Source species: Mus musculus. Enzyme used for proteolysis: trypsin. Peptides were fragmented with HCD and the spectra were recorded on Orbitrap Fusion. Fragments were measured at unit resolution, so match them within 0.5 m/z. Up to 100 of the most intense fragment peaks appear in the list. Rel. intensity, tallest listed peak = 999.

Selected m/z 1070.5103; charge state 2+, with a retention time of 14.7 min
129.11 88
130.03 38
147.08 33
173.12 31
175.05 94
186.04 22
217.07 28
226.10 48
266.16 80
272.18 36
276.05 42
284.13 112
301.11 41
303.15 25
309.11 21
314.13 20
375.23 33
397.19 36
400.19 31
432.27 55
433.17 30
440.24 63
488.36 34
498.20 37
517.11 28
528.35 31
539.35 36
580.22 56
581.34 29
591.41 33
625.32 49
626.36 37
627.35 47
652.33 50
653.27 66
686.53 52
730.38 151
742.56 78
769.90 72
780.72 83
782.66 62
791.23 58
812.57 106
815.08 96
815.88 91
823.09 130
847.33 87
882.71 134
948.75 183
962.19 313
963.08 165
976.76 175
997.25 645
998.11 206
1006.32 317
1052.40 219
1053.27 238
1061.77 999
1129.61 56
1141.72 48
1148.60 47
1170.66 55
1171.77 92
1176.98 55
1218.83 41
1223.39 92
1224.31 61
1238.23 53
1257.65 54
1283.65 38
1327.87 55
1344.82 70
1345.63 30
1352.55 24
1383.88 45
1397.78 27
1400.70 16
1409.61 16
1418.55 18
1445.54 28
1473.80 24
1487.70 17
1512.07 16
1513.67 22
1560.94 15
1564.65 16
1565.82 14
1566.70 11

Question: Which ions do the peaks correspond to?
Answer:
y1 +K	147.08
y2 +R	303.15
y3 +H	440.24
y4 +V	539.35
y9	1129.61
y10 +K	1257.65
y11 +S	1344.82
y12 +E	1473.80
y13(2+) +S	780.72
y16(2+) +GYD	948.75
y17(2+) +P	997.25
b5	580.22
y1-H2O	129.11
b3-H2O	284.13
a2	217.07
p-H2O(2+)	1061.77
y11 13C	1345.63

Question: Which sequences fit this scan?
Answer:
1. FPGYDSESKEFNAEVHRK (firm, 99%)

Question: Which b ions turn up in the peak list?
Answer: b5.

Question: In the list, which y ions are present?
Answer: y1, y2, y3, y4, y9, y10, y11, y12, y13, y16 and y17.

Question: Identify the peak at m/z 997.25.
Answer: Peak at m/z 997.25, assigned y17(2+): the last 17 residues (PGYDSESKEFNAEVHRK), charge 2+.

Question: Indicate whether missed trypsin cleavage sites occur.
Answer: missed=2; after K9 and R17.